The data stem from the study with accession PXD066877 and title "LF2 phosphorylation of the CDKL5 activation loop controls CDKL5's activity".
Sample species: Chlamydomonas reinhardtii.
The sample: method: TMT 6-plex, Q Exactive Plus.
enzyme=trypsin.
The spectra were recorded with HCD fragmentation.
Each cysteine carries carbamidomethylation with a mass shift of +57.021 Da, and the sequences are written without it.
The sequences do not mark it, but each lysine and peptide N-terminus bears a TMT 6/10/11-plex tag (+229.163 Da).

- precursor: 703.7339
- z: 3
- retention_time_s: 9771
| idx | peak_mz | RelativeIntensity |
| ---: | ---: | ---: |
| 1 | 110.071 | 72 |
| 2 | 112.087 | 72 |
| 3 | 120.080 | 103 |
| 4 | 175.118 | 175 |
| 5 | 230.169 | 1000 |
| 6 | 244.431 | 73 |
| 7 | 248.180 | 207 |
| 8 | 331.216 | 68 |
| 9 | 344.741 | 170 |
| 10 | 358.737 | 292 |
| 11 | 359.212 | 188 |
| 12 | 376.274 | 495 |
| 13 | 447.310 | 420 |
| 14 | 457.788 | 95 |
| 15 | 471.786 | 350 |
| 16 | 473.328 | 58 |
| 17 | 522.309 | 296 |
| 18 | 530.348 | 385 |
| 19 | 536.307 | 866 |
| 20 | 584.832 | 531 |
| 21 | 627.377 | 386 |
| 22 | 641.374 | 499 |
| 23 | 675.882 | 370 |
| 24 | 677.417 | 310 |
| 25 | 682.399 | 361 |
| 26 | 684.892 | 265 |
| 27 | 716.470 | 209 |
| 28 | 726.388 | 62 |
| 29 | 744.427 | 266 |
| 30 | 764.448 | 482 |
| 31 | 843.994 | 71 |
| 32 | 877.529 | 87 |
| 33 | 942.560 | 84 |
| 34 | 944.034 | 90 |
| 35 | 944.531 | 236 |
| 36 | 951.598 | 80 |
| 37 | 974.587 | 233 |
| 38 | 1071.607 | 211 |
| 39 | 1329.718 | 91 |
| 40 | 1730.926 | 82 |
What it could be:
- EKPEEPLSFM[Oxidation]AK: secure, 99%
Theoretical neutral mass: 2108.1796 Da
Share of listed intensity explained: 76%
Bonds covered: 9 of 11
Protein match: phosphopyruvate hydratase (CHLRE_12g513200v5, A8JH98)
Protein positions: 26-37
Observed mass: 2108.180 Da
Ion assignments:
- 120.080: imm(F)
- 230.169: whole tag
- 331.216: a1
- 358.737: b2++
- 359.212: b1
- 376.274: y1
- 447.310: y2
- 471.786: b4++
- 530.348: y3-CH4SO
- 536.307: b5++
- 584.832: b6++
- 641.374: b7++
- 675.882: b8-H2O++
- 677.417: y4-CH4SO
- 682.399: precursor-CH4SO+++
- 684.892: b8++
- 716.470: b2
- 764.448: y5-CH4SO
- 877.529: y6-CH4SO
- 942.560: b4
- 974.587: y7-CH4SO
- 1071.607: b5
- 1329.718: y10-CH4SO